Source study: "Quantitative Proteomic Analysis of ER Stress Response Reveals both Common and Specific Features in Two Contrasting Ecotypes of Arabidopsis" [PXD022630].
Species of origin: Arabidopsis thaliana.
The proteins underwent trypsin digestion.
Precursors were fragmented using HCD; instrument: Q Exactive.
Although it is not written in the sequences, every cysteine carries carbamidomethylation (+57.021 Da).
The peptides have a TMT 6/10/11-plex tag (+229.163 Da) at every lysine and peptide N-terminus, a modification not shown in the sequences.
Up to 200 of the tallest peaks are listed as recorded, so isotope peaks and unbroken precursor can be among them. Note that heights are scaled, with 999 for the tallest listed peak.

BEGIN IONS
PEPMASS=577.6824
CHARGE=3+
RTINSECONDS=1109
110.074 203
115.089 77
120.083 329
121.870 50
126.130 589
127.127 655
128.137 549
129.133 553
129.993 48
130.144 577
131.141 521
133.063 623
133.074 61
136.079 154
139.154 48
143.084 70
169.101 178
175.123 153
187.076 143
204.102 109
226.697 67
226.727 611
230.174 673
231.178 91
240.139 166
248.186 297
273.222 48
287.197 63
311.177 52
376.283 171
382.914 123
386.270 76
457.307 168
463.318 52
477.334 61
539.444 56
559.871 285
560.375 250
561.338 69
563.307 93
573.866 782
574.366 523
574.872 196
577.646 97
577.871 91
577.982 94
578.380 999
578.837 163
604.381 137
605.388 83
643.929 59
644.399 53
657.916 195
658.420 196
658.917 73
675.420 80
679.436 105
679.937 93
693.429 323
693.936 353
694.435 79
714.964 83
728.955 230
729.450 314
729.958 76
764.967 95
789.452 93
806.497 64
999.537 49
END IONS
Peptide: GVAFANKPAAAAAN
Reliability: 99%
Modified residues: only the fixed ones; Chemical formula: C72[13C]8H129N19[15N]2O21; Calculated mass: 1729.9881 Da; Precursor error: +21.5 ppm; Intensity explained: 65%; Bond coverage: 12 of 13; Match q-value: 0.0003
Assignments: 120.083 (immonium F) | 126.130 (tag reporter) | 127.127 (tag reporter) | 128.137 (tag reporter) | 129.133 (tag reporter) | 130.144 (tag reporter) | 131.141 (tag reporter) | 133.063 (y1) | 187.076 (y2-NH3) | 204.102 (y2) | 230.174 (cleaved tag) | 231.178 (cleaved tag isotope) | 240.139 (internal-PAA) | 287.197 (b1) | 311.177 (internal-PAAA) | 386.270 (b2) | 457.307 (b3) | 573.866 (b7++) | 574.366 (b7++ isotope) | 574.872 (b7++ 2nd isotope) | 604.381 (b4) | 605.388 (b4 isotope) | 657.916 (b9++) | 658.420 (b9++ isotope) | 658.917 (b9++ 2nd isotope) | 675.420 (b5) | 693.429 (b10++) | 693.936 (b10++ isotope) | 694.435 (b10++ 2nd isotope) | 728.955 (b11++) | 729.450 (b11++ isotope) | 729.958 (b11++ 2nd isotope) | 789.452 (b6)